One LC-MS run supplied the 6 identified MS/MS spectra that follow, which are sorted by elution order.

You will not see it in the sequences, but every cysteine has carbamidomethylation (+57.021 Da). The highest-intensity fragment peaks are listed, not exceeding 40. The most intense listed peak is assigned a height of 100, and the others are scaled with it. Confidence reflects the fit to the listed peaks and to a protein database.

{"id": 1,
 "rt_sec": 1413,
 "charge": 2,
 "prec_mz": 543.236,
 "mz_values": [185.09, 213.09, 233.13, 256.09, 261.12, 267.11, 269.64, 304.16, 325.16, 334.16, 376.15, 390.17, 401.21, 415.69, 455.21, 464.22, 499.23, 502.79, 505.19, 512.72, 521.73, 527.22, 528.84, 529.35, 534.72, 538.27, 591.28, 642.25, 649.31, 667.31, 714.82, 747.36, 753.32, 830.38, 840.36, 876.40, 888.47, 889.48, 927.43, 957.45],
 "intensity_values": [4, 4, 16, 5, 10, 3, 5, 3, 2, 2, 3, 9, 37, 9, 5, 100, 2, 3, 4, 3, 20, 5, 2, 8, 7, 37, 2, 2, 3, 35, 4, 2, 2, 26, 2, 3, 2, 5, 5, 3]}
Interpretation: (carb)-DPYEHPER
Assignment confidence: very strong, 99%
Close rivals: none found
Matched intensity: 77%
Bond coverage: 6 of 7
Taxon: Homo sapiens
Assignments: {"256.09": "b2", "261.12": "y4-NH3++", "267.11": "int. EH", "269.64": "y4++", "304.16": "y2", "325.16": "y5-H2O++", "334.16": "y5++", "390.17": "int. PYE", "401.21": "y3", "415.69": "y6++", "455.21": "y7-H2O++", "464.22": "y7++", "527.22": "int. PYEH", "534.72": "precursor-NH3++", "538.27": "y4", "649.31": "y5-H2O", "667.31": "y5", "753.32": "int. PYEHPE", "830.38": "y6", "927.43": "y7"}

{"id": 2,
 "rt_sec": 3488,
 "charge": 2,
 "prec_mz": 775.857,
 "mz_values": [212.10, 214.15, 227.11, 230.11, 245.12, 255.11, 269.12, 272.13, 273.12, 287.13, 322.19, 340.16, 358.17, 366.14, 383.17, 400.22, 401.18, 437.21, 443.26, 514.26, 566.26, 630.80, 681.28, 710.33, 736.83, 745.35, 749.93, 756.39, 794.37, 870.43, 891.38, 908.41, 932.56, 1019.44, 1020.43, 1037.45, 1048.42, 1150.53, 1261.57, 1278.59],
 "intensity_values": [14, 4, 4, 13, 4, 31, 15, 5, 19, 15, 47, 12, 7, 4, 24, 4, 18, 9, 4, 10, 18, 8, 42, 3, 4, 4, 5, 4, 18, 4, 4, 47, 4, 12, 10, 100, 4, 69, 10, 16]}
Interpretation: (carb)-AGTQIENIDEDFR
Assignment confidence: very strong, 99%
Close rivals: none found
Matched intensity: 90%
Bond coverage: 9 of 12
Taxon: Homo sapiens
Assignments: {"212.10": "int. TQ-H2O", "230.11": "int. TQ", "245.12": "a3", "255.11": "b3-H2O", "269.12": "int. GTQ-H2O", "273.12": "b3", "287.13": "int. GTQ", "322.19": "y2", "383.17": "b4-H2O", "400.22": "int. GTQI", "401.18": "b4", "437.21": "y3", "514.26": "b5", "566.26": "y4", "630.80": "y10-H2O++", "681.28": "y5", "710.33": "y12-NH3++", "794.37": "y6", "870.43": "b8", "891.38": "y7-NH3", "908.41": "y7", "1019.44": "y8-H2O", "1020.43": "y8-NH3", "1037.45": "y8", "1150.53": "y9", "1261.57": "y10-NH3", "1278.59": "y10"}

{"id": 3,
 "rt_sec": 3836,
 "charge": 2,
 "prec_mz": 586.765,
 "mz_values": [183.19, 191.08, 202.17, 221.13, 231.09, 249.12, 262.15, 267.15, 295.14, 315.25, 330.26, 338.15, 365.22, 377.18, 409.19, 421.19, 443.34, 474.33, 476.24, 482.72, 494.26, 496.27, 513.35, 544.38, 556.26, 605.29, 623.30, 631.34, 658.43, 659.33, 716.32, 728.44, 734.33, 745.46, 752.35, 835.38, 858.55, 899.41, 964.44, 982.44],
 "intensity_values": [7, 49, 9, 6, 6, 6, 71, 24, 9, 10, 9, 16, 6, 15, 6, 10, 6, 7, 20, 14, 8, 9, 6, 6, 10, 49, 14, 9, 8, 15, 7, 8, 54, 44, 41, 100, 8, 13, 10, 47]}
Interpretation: (carb)-FFTEEVDSR
Assignment confidence: very strong, 99%
Close rivals: none found
Matched intensity: 62%
Bond coverage: 7 of 8
Taxon: Homo sapiens
Assignments: {"191.08": "b1", "221.13": "int. FT-CO", "249.12": "int. FT", "262.15": "y2", "338.15": "b2", "377.18": "y3", "409.19": "y7-H2O++", "421.19": "b3-H2O", "476.24": "y4", "482.72": "y8-H2O++", "605.29": "y5", "716.32": "y6-H2O", "734.33": "y6", "835.38": "y7", "964.44": "y8-H2O", "982.44": "y8"}

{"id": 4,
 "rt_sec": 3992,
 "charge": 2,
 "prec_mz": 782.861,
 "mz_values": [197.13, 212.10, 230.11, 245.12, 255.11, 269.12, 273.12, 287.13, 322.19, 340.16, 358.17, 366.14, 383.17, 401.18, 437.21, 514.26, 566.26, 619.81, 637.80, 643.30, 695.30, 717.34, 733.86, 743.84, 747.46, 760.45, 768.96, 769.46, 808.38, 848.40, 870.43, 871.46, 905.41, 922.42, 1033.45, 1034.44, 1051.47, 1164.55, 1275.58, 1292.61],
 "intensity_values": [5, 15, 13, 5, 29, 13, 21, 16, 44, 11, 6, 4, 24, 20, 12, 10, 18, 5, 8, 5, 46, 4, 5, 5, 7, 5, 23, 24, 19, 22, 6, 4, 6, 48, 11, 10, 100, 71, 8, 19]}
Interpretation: (carb)-AGTQIENIEEDFR
Assignment confidence: very strong, 99%
Close rivals: none found
Matched intensity: 81%
Bond coverage: 9 of 12
Assignments: {"212.10": "int. TQ-H2O", "230.11": "int. TQ", "245.12": "a3", "255.11": "b3-H2O", "269.12": "int. GTQ-H2O", "273.12": "b3", "287.13": "int. GTQ", "322.19": "y2", "383.17": "b4-H2O", "401.18": "b4", "437.21": "y3", "514.26": "b5", "566.26": "y4", "637.80": "y10-H2O++", "643.30": "b6", "695.30": "y5", "808.38": "y6", "870.43": "b8", "922.42": "y7", "1033.45": "y8-H2O", "1034.44": "y8-NH3", "1051.47": "y8", "1164.55": "y9", "1275.58": "y10-NH3", "1292.61": "y10"}

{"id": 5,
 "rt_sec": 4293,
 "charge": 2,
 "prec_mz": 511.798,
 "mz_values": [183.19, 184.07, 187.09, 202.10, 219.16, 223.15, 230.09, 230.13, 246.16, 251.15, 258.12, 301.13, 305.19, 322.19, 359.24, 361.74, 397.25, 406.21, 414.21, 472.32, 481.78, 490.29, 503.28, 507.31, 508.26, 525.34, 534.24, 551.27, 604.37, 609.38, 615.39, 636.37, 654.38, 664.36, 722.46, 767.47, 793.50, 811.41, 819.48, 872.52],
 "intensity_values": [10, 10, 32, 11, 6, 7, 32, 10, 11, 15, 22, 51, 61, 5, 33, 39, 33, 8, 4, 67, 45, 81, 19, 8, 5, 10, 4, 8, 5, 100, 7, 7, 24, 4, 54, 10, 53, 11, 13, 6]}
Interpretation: (carb)-WALHILAR
Assignment confidence: very strong, 99%
Close rivals: none found
Matched intensity: 64%
Bond coverage: 6 of 7
Taxon: Homo sapiens
Assignments: {"202.10": "a1", "223.15": "int. LH-CO", "230.09": "b1", "246.16": "y2", "251.15": "int. LH", "301.13": "b2", "305.19": "y5++", "322.19": "int. ALH", "359.24": "y3", "361.74": "y6++", "397.25": "y7++", "414.21": "b3", "472.32": "y4", "503.28": "precursor-NH3++", "551.27": "b4", "609.38": "y5", "664.36": "b5", "722.46": "y6", "793.50": "y7"}

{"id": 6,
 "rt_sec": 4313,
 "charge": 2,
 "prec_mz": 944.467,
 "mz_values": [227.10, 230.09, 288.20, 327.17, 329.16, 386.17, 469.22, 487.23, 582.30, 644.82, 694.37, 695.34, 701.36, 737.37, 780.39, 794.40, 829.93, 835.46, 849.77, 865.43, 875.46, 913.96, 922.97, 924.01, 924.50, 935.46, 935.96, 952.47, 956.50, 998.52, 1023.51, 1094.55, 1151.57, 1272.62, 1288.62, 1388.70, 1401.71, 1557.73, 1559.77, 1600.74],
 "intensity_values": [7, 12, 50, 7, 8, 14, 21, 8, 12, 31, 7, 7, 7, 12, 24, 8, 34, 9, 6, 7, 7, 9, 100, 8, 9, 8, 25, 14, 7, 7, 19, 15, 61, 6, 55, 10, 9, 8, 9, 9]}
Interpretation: (carb)-WVGTIHGAAGTVYEDLR
Assignment confidence: very strong, 99%
Close rivals: none found
Matched intensity: 68%
Bond coverage: 11 of 16
Taxon: Homo sapiens
Assignments: {"230.09": "b1", "288.20": "y2", "329.16": "b2", "469.22": "b4-H2O", "487.23": "b4", "582.30": "b5-H2O", "644.82": "y12++", "695.34": "y5", "701.36": "y13++", "737.37": "b6", "780.39": "y15++", "794.40": "b7", "829.93": "y16++", "865.43": "b8", "935.46": "precursor-H2O++", "935.96": "precursor-NH3++", "952.47": "y8", "1023.51": "y9", "1094.55": "b11", "1151.57": "y11", "1288.62": "y12", "1401.71": "y13", "1559.77": "y15", "1600.74": "b15"}

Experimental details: The sample comes from Homo sapiens. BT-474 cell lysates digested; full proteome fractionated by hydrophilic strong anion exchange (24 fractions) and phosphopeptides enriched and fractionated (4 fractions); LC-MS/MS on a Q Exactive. Conditions of this sample: strain: BT-474; material: cultured breast cancer cells; extract: full proteome, hydrophilic strong anion exchange fractionation; fraction: 19. The digest was prepared with trypsin. The method of fragmentation was HCD.